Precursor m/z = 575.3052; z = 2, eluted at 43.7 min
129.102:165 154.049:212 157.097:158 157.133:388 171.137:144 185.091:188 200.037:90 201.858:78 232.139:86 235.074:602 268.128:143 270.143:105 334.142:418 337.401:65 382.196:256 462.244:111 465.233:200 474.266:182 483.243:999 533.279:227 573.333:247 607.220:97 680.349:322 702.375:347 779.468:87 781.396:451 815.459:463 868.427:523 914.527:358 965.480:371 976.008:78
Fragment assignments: 157.097 [int(PS-CO)]; 157.133 [a2]; 185.091 [int(PS)]; 382.196 [y6-H2O(2+)]; 462.244 [y3]; 483.243 [y8(2+)]; 533.279 [y4]; 680.349 [y5]; 781.396 [y6]; 868.427 [y7]; 965.480 [y8]
Best candidate: ALPSTFATWR (confident, 99%)
Error: -1.7 ppm; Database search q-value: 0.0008; Species: Mycolicibacterium smegmatis; Observed mass: 1148.596 Da; Order taken from the database: A1-L2, T8-R10
Probably co-isolated: SM[Oxidation]VLEVLEGR [z=2] - 232.139 [y2]; 235.074 [b2]; 334.142 [b3]; 474.266 [y4]; 573.333 [y5]; 702.375 [y6]; 815.459 [y7]; 914.527 [y8]

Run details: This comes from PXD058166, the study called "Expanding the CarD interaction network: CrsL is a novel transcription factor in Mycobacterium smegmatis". Sample source (organism): Mycolicibacterium smegmatis. Sample conditions: material: cells; genotype: wild type (untagged); time: stationary phase (24 h); medium: Middlebrook 7H9 with 0.2% glycerol and 0.05% Tween 80; extract: anti-FLAG immunoprecipitation eluate. Protease used: trypsin. Tandem mass spectra were obtained on Orbitrap Fusion Lumos by means of HCD fragmentation.